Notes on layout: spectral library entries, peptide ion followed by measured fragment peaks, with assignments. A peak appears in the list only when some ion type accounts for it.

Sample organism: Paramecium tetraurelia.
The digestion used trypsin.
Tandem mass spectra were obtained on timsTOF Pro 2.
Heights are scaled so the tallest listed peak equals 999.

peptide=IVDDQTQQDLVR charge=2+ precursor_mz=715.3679
175.119 64 y_1
185.164 356 a_2
213.159 80 b_2
387.272 78 y_3
502.300 88 y_4
630.358 96 y_5
970.502 159 y_8-NH3
987.527 133 y_8
1217.574 999 y_10
Estimated probability: 99%

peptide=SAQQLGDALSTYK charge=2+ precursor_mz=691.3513
101.071 445 imm(Q)
130.086 62 y_1-NH3
147.112 53 y_1
159.075 176 b_2
257.124 85 internal QQ
287.134 111 b_3
411.223 87 y_3
415.192 95 b_4
498.254 295 y_4
611.339 99 y_5
682.381 227 y_6
854.426 999 y_8
967.503 641 y_9
1095.558 137 y_10
Estimated probability: 99%